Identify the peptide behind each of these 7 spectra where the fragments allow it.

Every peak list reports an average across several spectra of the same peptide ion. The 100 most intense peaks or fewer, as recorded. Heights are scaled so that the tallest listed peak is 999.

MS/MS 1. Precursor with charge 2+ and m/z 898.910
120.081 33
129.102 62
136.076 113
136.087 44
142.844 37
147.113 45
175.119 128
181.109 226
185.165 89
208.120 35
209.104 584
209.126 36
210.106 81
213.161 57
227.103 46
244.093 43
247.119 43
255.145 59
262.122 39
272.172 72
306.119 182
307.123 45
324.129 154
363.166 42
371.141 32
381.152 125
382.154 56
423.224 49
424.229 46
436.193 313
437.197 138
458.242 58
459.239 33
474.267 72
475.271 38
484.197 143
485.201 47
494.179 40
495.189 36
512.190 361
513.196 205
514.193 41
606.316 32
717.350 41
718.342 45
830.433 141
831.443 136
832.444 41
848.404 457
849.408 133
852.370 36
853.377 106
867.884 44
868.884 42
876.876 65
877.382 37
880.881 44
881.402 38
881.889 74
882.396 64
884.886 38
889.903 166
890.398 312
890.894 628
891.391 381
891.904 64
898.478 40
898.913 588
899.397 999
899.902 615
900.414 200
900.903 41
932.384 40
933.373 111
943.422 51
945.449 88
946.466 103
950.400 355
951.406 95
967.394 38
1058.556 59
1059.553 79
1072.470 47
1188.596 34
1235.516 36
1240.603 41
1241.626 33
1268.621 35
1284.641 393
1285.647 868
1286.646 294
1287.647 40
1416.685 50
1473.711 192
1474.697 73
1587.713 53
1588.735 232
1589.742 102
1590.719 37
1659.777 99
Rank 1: HADGMPEIDIN[Deamidated]ETTPR [confident, 99%]
Intensity explained: 53%
Fragment matches: y(11)+ 1285.647; parent-NH3++ isotope 890.894; parent++ 898.913; b(2)+ 209.104; parent-NH3++ 2nd isotope 891.391; b(5)+ 512.190; parent-NH3++ 890.398; y(11)+ isotope 1286.646; y(14)+ 1588.735; a(2)+ 181.109; b(5)+ isotope 513.196; y(13)+ 1473.711; b(3)-H2O+ 306.119; parent-H2O++ 889.903; b(3)+ 324.129; a(5)+ 484.197; y(1)+ 175.119; b(4)+ 381.152; y(8)+ 946.466; y(14)+ isotope 1589.742; y(15)+ 1659.777; b(2)+ isotope 210.106; y(9)+ 1059.553; y(13)+ isotope 1474.697; y(4)+ 474.267; y(2)+ 272.172; parent-NH3++ 3rd isotope 891.904; y(2)-NH3+ 255.145; b(4)+ isotope 382.154; y(12)+ 1416.685; a(5)+ isotope 485.201; int. PE 227.103; b(3)-H2O+ isotope 307.123; y(6)+ 718.342; int. ADG 244.093; b(5)+ 2nd isotope 514.193; b(5)-H2O+ 494.179; y(11)+ 2nd isotope 1287.647; y(4)+ isotope 475.271; y(11)-NH3+ 1268.621; y(10)+ 1188.596

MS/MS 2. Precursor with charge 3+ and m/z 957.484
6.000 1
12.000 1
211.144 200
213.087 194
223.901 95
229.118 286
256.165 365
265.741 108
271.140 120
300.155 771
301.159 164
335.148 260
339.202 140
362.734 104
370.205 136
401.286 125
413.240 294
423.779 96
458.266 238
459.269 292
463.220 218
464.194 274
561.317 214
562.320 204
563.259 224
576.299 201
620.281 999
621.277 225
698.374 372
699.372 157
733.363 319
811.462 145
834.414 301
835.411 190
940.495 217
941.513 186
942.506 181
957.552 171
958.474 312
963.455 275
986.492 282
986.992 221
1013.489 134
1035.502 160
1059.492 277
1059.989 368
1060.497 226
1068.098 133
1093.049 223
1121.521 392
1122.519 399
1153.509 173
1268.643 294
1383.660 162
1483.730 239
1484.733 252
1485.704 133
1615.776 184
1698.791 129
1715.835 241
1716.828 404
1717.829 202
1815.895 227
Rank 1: GVVETSLNVGVVTMTDN[Deamidated]NVEIHC[Carbamidomethyl]LIR [possible, 55%] / GVVETSLNVGVVTMTDNN[Deamidated]VEIHC[Carbamidomethyl]LIR [possible, 45%]
The doubt is over which residue is modified.
Fragment matches (first sequence): y(14)+ 1716.828; y(5)+ 698.374; b(3)+ 256.165; y(10)+ 1268.643; y(17)++ 986.492; y(12)+ 1484.733; y(15)+ 1815.895; y(19)++ 1093.049; y(17)++ isotope 986.992; y(7)+ 940.495; y(4)+ 561.317; y(14)+ isotope 1717.829; y(7)+ isotope 941.513; y(13)+ 1615.776; y(7)+ 2nd isotope 942.506; y(11)+ 1383.660; y(5)+ isotope 699.372; y(6)+ 811.462; int. NVGV 370.205; y(14)-H2O+ 1698.791; y(3)+ 401.286; int. NVG 271.140

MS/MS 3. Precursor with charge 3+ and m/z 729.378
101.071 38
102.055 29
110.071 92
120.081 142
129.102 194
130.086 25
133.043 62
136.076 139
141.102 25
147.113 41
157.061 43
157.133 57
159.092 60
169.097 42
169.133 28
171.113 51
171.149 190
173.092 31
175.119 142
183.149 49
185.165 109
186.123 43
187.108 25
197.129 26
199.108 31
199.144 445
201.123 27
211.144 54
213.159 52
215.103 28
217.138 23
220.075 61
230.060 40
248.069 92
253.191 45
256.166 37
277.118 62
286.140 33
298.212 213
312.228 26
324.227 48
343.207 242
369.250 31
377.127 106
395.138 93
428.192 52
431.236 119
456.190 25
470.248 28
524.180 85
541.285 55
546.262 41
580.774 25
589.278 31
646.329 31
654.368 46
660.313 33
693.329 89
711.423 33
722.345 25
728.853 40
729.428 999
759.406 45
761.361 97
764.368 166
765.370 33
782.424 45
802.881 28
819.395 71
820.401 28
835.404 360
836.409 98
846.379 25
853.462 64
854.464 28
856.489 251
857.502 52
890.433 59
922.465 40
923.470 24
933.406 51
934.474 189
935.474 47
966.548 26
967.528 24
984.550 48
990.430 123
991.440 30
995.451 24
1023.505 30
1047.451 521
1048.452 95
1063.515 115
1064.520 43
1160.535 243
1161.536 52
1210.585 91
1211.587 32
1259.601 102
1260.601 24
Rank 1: GKYITIENN[Deamidated]DALAQLAGHTR [possible, 45%] / GKYITIEN[Deamidated]NDALAQLAGHTR [possible, 45%]
The doubt is over which residue is modified.
Fragment matches (first sequence): y(1)+ 175.119; imm(Y) 136.076; imm(H) 110.071; y(8)+ 853.462; y(5)+ 541.285; y(6)+ 654.368; y(7)+ 782.424; b(2)+ 186.123; b(2)-NH3+ 169.097; imm(Q) 101.071; imm(E) 102.055; y(4)+ 470.248; y(8)+ isotope 854.464; y(9)+ 966.548

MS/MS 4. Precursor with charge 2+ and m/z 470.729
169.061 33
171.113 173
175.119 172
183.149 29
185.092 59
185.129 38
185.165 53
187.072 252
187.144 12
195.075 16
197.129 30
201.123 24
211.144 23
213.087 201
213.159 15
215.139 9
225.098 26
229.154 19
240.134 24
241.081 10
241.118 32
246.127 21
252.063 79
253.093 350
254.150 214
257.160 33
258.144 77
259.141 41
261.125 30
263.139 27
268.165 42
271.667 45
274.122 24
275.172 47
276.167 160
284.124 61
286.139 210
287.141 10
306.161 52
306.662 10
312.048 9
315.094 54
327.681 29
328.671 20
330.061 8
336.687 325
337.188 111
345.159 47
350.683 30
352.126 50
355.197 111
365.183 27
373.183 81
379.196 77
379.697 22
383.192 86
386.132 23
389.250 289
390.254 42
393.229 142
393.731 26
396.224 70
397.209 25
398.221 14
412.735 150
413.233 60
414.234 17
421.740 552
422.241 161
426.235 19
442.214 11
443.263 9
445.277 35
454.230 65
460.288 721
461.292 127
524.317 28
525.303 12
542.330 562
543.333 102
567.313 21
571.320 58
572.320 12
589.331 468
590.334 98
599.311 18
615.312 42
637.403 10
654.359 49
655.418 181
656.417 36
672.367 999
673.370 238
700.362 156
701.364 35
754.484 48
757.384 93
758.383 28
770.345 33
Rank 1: GLT[Phospho]EALTR [confident, 99%]
Intensity explained: 56%
Fragment matches: y(6)-H3PO4+ 672.367; y(4)+ 460.288; parent-H3PO4++ 421.740; y(5)+ 589.331; y(6)-H3PO4++ 336.687; y(3)+ 389.250; y(6)-H3PO4+ isotope 673.370; b(3)-H3PO4+ 254.150; b(2)+ 171.113; y(1)+ 175.119; parent-H3PO4++ isotope 422.241; y(2)+ 276.167; y(7)-H3PO4++ 393.229; y(4)+ isotope 461.292; y(6)-H3PO4++ isotope 337.188; y(5)+ isotope 590.334; b(4)-H3PO4+ 383.192; b(5)-H3PO4+ 454.230; y(5)-H2O+ 571.320; b(3)+ 352.126; y(3)+ isotope 390.254; y(2)-NH3+ 259.141; int. AL 185.129; y(6)+ 770.345; int. LT-H2O 197.129; y(7)-H3PO4++ isotope 393.731; b(6)-H3PO4+ 567.313; int. LT-CO 187.144; y(5)-H2O+ isotope 572.320; y(7)++ 442.214; y(4)-NH3+ 443.263; int. LT 215.139

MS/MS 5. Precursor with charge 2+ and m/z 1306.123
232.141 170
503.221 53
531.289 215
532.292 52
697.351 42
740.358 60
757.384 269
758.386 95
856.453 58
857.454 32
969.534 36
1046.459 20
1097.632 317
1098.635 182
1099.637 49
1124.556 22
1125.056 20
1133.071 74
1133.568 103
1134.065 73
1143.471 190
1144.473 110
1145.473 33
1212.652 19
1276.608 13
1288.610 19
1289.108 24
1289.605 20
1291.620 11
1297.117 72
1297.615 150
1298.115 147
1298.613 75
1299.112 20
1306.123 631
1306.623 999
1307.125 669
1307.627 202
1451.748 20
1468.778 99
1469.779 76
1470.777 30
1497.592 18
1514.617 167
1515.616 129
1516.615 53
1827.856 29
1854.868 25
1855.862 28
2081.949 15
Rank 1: GSSDRYFQSDNAADKLVPEGIEGR [probable, 90%]
Intensity explained: 97%
Fragment matches: parent++ isotope 1306.623; parent++ 2nd isotope 1307.125; parent++ 1306.123; y(10)+ 1097.632; y(7)+ 757.384; y(5)+ 531.289; parent++ 3rd isotope 1307.627; b(10)+ 1143.471; y(10)+ isotope 1098.635; y(2)+ 232.141; b(14)+ 1514.617; parent-NH3++ 1297.615; parent-NH3++ isotope 1298.115; b(14)+ isotope 1515.616; b(10)+ isotope 1144.473; y(20)++ isotope 1133.568; y(14)+ 1468.778; y(7)+ isotope 758.386; y(14)+ isotope 1469.779; parent-NH3++ 2nd isotope 1298.613; y(20)++ 1133.071; y(20)++ 2nd isotope 1134.065; parent-H2O++ 1297.117; y(7)-NH3+ 740.358; y(8)+ 856.453; b(5)+ 503.221; b(14)+ 2nd isotope 1516.615; y(5)+ isotope 532.292; y(10)+ 2nd isotope 1099.637; y(9)+ 969.534; b(10)+ 2nd isotope 1145.473; y(8)+ isotope 857.454; y(14)+ 2nd isotope 1470.777; b(17)+ isotope 1855.862; b(17)+ 1854.868; y(20)-NH3++ 1124.556; parent-NH3++ 3rd isotope 1299.112; y(20)-NH3++ isotope 1125.056; y(14)-NH3+ 1451.748; y(11)+ 1212.652; b(14)-NH3+ 1497.592

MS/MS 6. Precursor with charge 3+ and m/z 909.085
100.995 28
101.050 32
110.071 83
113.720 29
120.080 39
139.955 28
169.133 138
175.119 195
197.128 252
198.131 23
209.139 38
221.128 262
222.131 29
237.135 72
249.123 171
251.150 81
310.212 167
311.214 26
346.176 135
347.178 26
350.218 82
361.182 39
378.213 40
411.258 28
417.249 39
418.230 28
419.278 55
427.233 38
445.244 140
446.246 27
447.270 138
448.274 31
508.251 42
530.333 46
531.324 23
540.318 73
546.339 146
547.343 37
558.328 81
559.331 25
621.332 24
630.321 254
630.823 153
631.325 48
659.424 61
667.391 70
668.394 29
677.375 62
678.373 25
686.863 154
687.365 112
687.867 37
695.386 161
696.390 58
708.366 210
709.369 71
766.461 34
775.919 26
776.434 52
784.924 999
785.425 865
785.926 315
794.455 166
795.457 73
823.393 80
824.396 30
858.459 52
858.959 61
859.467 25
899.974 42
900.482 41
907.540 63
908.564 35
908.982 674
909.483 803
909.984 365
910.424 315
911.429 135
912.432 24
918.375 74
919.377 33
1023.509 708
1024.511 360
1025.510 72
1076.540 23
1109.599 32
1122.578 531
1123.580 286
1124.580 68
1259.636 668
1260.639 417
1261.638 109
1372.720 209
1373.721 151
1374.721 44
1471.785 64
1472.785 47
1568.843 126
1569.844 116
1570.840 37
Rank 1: HDSNYGPFPWSVDFTEDSLIVN[Deamidated]GK [probable, 90%]
Intensity explained: 2%
Fragment matches: imm(H) 110.071; b(8)+ 918.375; imm(F) 120.080; b(8)+ isotope 919.377; y(4)+ 418.230; y(10)+ 1076.540

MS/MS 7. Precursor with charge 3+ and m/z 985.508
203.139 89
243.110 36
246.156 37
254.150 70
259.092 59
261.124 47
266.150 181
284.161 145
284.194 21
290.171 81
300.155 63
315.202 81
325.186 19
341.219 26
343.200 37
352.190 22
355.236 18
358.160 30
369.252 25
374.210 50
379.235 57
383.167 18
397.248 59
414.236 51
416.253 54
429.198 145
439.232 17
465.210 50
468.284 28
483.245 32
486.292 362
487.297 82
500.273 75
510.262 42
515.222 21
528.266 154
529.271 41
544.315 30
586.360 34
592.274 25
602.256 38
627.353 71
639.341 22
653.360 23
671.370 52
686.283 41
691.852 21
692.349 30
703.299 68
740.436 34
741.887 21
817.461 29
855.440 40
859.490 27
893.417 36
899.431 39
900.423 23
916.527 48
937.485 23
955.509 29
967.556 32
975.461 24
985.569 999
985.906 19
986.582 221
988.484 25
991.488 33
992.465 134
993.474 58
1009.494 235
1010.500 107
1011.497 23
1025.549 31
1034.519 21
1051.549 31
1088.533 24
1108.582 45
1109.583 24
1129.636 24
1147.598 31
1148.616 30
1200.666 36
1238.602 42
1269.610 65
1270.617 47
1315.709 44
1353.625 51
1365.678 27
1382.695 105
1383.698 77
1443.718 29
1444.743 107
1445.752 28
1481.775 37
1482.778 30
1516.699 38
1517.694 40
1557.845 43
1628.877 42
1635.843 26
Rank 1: GIEEVGPNNVPYIVATITSNSAGGQPVSLA [probable, 90%]
Intensity explained: 46%
Fragment matches: y(5)+ 486.292; b(10)+ 1009.494; int. PVS-H2O 266.150; b(5)+ 528.266; b(4)+ 429.198; int. PVS 284.161; b(10)-NH3+ 992.465; b(10)+ isotope 1010.500; b(13)+ 1382.695; y(2)+ 203.139; y(5)+ isotope 487.297; y(3)+ 290.171; b(13)+ isotope 1383.698; a(5)+ 500.273; int. VGP 254.150; b(12)+ 1269.610; b(3)+ 300.155; int. PVSL 397.248; b(10)-NH3+ isotope 993.474; y(7)+ 671.370; int. PYI 374.210; b(12)+ isotope 1270.617; b(5)+ isotope 529.271; b(14)+ 1481.775; int. GGQ 243.110; b(10)-H2O+ 991.488; int. PYIVA 544.315; int. EEV 358.160; b(14)+ isotope 1482.778; y(5)-H2O+ 468.284; b(13)-NH3+ 1365.678; b(16)-H2O+ 1635.843; b(11)-H2O+ 1088.533; b(10)+ 2nd isotope 1011.497; y(7)-H2O+ 653.360; int. IVA 284.194; int. QPV 325.186; int. GPNN 383.167

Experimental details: Organism of origin: Escherichia coli. How were the ions fragmented? By HCD.